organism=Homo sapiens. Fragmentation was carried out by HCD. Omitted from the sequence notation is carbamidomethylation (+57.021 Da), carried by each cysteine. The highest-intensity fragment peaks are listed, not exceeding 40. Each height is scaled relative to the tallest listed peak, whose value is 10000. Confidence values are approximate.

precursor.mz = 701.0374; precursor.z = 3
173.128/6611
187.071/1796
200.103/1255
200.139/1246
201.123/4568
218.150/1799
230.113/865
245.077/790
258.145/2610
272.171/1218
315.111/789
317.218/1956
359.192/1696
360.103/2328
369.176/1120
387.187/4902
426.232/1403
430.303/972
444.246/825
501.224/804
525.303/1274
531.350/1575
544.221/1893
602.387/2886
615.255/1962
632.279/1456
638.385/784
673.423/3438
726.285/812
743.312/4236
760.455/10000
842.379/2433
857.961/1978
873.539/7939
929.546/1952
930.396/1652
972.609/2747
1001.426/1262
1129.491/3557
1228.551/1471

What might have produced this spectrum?
SLGEPGCTQAQVLSAATIVAK
Posterior probability: 0.99

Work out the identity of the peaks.
a2 (173.128), int. GE (187.071), int. QA (200.103), y2-H2O (200.139), b2 (201.123), y2 (218.150), int. TQ (230.113), b3 (258.145), int. PGC (315.111), y3 (317.218), a4 (359.192), b4-H2O (369.176), b4 (387.187), y4 (430.303), y5 (531.350), int. PGCTQ (544.221), y6 (602.387), int. PGCTQA (615.255), y7 (673.423), y8 (760.455), y17 2+ (857.961), y9 (873.539), b9 (930.396), y10 (972.609), b10 (1001.426), b11 (1129.491), b12 (1228.551)

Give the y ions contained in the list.
y2, y3, y4, y5, y6, y7, y8, y9, y10 and y17.

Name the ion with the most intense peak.
m/z 760.455 is due to y8, that is, the last 8 residues (SAATIVAK), charge 1+.

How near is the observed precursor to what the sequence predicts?
The mass error is +0.9 ppm, as the calculated m/z is 701.0368.

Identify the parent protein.
Talin-1 (TLN1, Q9Y490), residues 1480 to 1500.